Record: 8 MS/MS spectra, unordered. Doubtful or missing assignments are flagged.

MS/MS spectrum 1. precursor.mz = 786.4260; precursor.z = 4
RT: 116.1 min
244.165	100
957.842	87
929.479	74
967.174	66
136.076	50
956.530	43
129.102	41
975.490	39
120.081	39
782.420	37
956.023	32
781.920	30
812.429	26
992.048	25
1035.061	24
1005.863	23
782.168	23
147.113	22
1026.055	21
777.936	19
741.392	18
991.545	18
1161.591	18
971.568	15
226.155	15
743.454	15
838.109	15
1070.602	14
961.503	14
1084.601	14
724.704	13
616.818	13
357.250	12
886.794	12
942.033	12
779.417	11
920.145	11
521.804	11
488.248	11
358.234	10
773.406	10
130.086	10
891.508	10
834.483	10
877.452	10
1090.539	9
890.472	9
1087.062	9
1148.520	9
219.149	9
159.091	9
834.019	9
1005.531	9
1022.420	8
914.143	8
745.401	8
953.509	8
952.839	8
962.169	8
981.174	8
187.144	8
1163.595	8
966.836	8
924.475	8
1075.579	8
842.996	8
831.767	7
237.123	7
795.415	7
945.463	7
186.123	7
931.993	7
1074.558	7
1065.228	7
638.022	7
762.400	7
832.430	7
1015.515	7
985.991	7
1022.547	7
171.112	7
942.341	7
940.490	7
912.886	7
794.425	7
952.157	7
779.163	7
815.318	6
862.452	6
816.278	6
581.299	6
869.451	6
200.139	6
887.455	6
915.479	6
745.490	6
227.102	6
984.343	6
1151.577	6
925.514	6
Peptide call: no reliable match

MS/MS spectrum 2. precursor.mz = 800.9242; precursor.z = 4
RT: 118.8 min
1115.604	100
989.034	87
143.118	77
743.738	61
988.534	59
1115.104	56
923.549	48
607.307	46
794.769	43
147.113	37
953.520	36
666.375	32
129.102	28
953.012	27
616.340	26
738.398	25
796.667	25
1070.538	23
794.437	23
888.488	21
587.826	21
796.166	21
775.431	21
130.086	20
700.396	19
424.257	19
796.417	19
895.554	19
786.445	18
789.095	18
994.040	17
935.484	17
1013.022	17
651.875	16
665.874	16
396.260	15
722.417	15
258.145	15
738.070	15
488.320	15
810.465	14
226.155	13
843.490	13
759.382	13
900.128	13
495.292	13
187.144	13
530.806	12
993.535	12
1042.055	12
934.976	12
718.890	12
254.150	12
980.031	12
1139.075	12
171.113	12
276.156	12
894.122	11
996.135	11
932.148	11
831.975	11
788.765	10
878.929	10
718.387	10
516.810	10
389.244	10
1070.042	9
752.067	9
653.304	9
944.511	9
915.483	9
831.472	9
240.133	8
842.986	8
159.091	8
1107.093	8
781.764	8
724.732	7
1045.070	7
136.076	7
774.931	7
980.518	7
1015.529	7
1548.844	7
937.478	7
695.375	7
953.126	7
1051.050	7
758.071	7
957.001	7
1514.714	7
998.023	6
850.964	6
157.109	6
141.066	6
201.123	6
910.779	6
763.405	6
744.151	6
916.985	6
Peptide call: RPWVLASLHNGVIQLWDYRMC(+57.02)TLLEK picked at isotope +2 (confidence 0.99)
Modifications: carbamidomethylation on C21
Monoisotopic mass: 3197.6631 Da
Protein match: Coatomer subunit alpha (LOC113495443, A0A7E5VNQ1)
Residues: 21-46
Organism: Trichoplusia ni
Peak identities:
ion	m/z
y1	147.113
y2	276.156
y3	389.244
y6	763.405
y9^2	607.307
y11	1514.714
y14^2	934.976
y16^2	1013.022
y17^2	1070.042
y18^3	759.382
b7	810.465
b8	923.549
b9^2	530.806
b10^2	587.826
b11^2	616.340
b12^2	665.874
b13^2	722.417
b14^2	786.445
b15^2	842.986
b17^2	993.535
b23^3	937.478
y1-18	129.102
y1-17	130.086
y2-18	258.145
a8	895.554
precursor-17^4	796.166
immonium Y	136.076
immonium W	159.091
b12^2 iso1	666.375
precursor-17^4 iso1	796.417
precursor-17^4 iso2	796.667
b15^2 iso1	843.490
y14^2 iso1	935.484
b17^2 iso1	994.040
y17^2 iso1	1070.538

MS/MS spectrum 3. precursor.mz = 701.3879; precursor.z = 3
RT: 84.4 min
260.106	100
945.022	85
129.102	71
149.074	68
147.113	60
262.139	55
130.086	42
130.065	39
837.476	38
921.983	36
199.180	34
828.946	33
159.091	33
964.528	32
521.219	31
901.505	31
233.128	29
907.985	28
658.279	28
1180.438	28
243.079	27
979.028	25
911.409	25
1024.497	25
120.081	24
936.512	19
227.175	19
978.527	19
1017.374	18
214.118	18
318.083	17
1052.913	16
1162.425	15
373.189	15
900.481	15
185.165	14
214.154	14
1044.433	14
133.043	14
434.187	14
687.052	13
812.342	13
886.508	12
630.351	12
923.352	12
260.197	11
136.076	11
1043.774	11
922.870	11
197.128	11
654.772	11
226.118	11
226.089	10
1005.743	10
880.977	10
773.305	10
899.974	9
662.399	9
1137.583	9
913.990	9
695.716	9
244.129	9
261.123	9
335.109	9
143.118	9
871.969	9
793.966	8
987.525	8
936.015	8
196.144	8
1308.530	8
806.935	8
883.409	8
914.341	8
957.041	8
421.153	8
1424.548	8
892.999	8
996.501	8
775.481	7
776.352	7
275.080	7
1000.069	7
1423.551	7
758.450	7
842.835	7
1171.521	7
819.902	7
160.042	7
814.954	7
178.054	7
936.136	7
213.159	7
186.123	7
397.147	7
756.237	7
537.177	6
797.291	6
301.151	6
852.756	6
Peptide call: (+43.01)-GISQSALPYRRSVPTWLK (confidence 0.30) / (+43.01)-GLSQSALPYRRSVPTWLK (confidence 0.05)
The sequence fits with Ile and with Leu.
Peak identities (top candidate):
ion	m/z
y1	147.113
y2	260.197
y12^2	758.450
y13^2	793.966
y14^2	837.476
y15^2	901.505
y16^2	945.022
y16^3	630.351
b2	214.118
b3	301.151
b15^2	828.946
b16^2	921.983
b17^2	978.527
y1-18	129.102
y1-17	130.086
y15-17^2	892.999
y16-18^2	936.015
y16-17^2	936.512
a2	186.123
precursor-17^3	695.716
immonium Y	136.076
immonium W	159.091
b17^2 iso1	979.028

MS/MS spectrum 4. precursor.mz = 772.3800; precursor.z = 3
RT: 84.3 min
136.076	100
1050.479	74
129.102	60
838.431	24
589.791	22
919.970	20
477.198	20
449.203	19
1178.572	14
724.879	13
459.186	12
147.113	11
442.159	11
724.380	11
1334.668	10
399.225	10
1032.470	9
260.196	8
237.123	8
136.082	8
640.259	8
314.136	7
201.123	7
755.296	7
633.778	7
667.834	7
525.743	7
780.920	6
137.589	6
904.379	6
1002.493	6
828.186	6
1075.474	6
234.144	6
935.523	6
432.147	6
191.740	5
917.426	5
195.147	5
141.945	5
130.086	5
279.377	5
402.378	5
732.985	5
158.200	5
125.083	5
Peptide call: (-18.01)-ETTYYDILGVKPTC(+57.02)TSDELK (confidence 0.35)
Peak identities:
ion	m/z
y1	147.113
y2	260.196
y9	1050.479
y9^2	525.743
y10	1178.572
y10^2	589.791
y12	1334.668
y12^2	667.834
y13^2	724.380
y14^2	780.920
y15^2	838.431
y16^2	919.970
b3	314.136
b4	477.198
b5	640.259
b6	755.296
y1-18	129.102
y1-17	130.086
y9-18	1032.470
b4-18	459.186
a4	449.203
DILG internal	399.225
YYD internal	442.159
immonium Y	136.076
y13^2 iso1	724.879

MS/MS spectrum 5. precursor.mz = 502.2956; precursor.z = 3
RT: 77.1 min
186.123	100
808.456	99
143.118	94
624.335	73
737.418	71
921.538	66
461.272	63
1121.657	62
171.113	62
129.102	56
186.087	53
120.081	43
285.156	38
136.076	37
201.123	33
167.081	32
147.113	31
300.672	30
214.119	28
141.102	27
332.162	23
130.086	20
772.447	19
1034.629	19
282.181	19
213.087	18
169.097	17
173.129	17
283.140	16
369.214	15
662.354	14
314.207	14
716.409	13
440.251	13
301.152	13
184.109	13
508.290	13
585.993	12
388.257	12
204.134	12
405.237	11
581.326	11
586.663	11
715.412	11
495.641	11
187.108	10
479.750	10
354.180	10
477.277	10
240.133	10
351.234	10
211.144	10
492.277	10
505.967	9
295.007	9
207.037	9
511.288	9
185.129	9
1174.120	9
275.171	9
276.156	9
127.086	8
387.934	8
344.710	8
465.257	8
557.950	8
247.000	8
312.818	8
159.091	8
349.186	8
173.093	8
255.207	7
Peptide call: VANVSLLALYK(+57.02)EK (confidence 0.70)
Peak identities:
ion	m/z
y1	147.113
y2	276.156
y3	461.272
y4	624.335
y5	737.418
y5^2	369.214
y6	808.456
y7	921.538
y8	1034.629
y9	1121.657
b2	171.113
b3	285.156
y1-18	129.102
y1-17	130.086
a2	143.118
VS-18 internal	169.097
SL-28 internal	173.129
LA internal	185.129
AN internal	186.087
NV-28 internal	186.123
VS internal	187.108
SL internal	201.123
NV internal	214.119
NVS-18 internal	283.140
NVS internal	301.152
SLL internal	314.207
YK(+57.02) internal	349.186
immonium Y	136.076

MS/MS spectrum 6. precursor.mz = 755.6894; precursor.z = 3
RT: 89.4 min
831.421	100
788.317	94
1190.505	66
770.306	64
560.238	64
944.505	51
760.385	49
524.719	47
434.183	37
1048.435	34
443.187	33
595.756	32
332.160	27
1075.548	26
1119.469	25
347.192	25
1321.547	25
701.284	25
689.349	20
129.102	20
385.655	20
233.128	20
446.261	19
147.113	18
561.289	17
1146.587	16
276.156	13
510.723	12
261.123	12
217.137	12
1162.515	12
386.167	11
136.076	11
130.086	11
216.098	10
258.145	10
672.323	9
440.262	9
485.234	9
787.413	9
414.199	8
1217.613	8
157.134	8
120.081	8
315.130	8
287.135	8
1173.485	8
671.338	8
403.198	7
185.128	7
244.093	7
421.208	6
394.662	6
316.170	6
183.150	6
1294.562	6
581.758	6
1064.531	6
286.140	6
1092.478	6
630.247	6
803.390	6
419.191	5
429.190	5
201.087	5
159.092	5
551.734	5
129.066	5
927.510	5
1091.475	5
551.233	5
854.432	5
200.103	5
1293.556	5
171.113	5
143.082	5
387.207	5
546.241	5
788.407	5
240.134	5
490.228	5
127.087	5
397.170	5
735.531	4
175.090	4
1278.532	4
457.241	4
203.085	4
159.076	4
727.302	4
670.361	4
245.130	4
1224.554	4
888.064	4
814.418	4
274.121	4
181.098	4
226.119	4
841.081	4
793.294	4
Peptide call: (+43.01)-ADRDEASPYAAMLAAQDVAEK (confidence 0.60)
Peak identities:
ion	m/z
y1	147.113
y2	276.156
y3	347.192
y4	446.261
y5	561.289
y6	689.349
y7	760.385
y8	831.421
y9	944.505
y10	1075.548
y11	1146.587
y12	1217.613
b5	630.247
b6	701.284
b7	788.317
b7^2	394.662
b8^2	443.187
b9	1048.435
b9^2	524.719
b10	1119.469
b10^2	560.238
b11	1190.505
b11^2	595.756
b12	1321.547
y1-18	129.102
y1-17	130.086
y2-18	258.145
y6-18	671.338
y6-17	672.323
b7-18	770.306
b7-18^2	385.655
b8-18^2	434.183
b10-18^2	551.233
b11-17	1173.485
a10	1091.475
a11	1162.515
a12	1293.556
AA internal	143.082
LA-28 internal	157.134
AS internal	159.076
VA internal	171.113
AM-28 internal	175.090
LA internal	185.128
AQ internal	200.103
EA internal	201.087
AM internal	203.085
QD-28 internal	216.098
ML-28 internal	217.137
PY-28 internal	233.128
QD internal	244.093
ML internal	245.130
PY internal	261.123
AAM internal	274.121
DVA internal	286.140
AQD internal	315.130
AML internal	316.170
PYA internal	332.160
AAQD internal	386.167
AAML internal	387.207
PYAA internal	403.198
AQDV internal	414.199
ASPY internal	419.191
immonium Y	136.076
b10-18^2 iso1	551.734
a10 iso1	1092.478
a12 iso1	1294.562

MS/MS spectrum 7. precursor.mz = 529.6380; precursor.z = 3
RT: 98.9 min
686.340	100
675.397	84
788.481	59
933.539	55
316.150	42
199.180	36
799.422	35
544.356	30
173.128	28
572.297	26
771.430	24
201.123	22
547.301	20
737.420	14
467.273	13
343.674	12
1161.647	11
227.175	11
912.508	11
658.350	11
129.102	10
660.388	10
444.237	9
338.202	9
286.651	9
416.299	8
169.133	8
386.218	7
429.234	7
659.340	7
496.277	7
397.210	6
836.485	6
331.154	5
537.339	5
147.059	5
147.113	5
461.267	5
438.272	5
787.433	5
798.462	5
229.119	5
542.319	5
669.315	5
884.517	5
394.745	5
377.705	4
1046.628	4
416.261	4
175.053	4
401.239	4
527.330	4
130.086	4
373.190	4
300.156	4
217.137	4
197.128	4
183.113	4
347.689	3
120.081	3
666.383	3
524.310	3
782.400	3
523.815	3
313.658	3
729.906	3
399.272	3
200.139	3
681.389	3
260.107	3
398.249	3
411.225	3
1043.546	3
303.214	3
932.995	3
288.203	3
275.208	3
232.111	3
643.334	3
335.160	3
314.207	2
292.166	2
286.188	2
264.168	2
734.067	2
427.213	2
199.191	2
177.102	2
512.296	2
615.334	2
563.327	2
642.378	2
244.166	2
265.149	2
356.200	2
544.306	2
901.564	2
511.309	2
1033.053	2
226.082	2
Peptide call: (+43.01)-MRLQNILMQLRK (confidence 0.85)
Modifications: carbamylation on the N-terminus
Monoisotopic mass: 1585.8909 Da
Protein match: Chromatin-remodeling complex ATPase chain Iswi isoform X1 (LOC113508326, A0A7E5X3T9)
Residues: 397-408
Organism: Trichoplusia ni
Peak identities:
ion	m/z
y1	147.113
y2	303.214
y3	416.299
y4	544.356
y5	675.397
y5^2	338.202
y6	788.481
y6^2	394.745
y7	901.564
b1	175.053
b2	331.154
b3	444.237
b4	572.297
b4^2	286.651
b5	686.340
b5^2	343.674
b6	799.422
b7	912.508
b8	1043.546
y1-18	129.102
y1-17	130.086
y2-17	286.188
y3-17	399.272
y3-17^2	200.139
y4-17	527.330
y4-17^2	264.168
b3-17	427.213
b5-17	669.315
b5-17^2	335.160
b6-17	782.400
a1	147.059
a4	544.306
a6	771.430
a7	884.517
IL-28 internal	199.180
IL internal	227.175
MQ-28 internal	232.111
MQ internal	260.107
LMQ internal	373.190
RLQ internal	398.249
RLQN internal	512.296

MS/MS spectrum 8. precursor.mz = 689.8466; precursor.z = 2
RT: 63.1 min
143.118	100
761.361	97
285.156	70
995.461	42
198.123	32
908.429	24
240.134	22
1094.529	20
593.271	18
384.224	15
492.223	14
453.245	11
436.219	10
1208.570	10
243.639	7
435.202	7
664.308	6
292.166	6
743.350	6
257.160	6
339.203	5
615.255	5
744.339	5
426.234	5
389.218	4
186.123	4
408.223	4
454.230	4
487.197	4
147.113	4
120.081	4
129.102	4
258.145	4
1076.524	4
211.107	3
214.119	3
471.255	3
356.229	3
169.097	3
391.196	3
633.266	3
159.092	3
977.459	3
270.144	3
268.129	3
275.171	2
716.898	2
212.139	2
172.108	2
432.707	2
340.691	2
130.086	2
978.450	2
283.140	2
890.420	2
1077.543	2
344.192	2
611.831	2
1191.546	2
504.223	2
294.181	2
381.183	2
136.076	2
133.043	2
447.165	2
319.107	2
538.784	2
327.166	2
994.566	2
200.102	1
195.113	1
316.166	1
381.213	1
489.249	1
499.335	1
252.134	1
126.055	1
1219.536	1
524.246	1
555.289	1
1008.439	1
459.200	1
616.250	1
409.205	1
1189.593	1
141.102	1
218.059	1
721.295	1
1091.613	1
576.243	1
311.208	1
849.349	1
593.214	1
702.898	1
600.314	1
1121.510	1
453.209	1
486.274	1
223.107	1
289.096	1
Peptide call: (+57.02)-LNVSFPATGC(+57.02)QK (confidence 0.85)
Modifications: carbamidomethylation on the N-terminus and carbamidomethylation on C10
Monoisotopic mass: 1377.6711 Da
Protein match: 40S ribosomal protein S6 (LOC113503306, A0A7E5WJQ8)
Residues: 3-14
Organism: Trichoplusia ni
Peak identities:
ion	m/z
y1	147.113
y2	275.171
y3	435.202
y4	492.223
y5	593.271
y6	664.308
y7	761.361
y7^2	381.183
y8	908.429
y9	995.461
y10	1094.529
y11	1208.570
b2	285.156
b3	384.224
b4	471.255
y1-18	129.102
y1-17	130.086
y2-17	258.145
y5-17	576.243
y7-18	743.350
y7-17	744.339
y8-18	890.420
y9-18	977.459
y10-18	1076.524
y11-17	1191.546
b2-17	268.129
b4-18	453.245
b4-17	454.230
b5-18	600.314
a1	143.118
a2	257.160
a3	356.229
PA-28 internal	141.102
PA internal	169.097
NV-28 internal	186.123
NV internal	214.119
GC(+57.02) internal	218.059
PAT-18 internal	252.134
PAT internal	270.144
C(+57.02)Q internal	289.096
FPA internal	316.166
TGC(+57.02) internal	319.107
PATG internal	327.166
TGC(+57.02)Q internal	447.165
PATGC(+57.02) internal	487.197
PATGC(+57.02)Q internal	615.255
immonium F	120.081
immonium C(cam)	133.043

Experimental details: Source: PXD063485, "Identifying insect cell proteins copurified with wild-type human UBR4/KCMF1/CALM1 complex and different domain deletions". Material from Trichoplusia ni was analysed. The sample: strain: High Five cells; material: purified recombinant human UBR4/KCMF1/CALM1 complex with copurified insect proteins; extract: HisTrap affinity and size-exclusion purification. Proteins were cut into peptides with trypsin. Which instrument and fragmentation? Orbitrap Exploris 480 and HCD.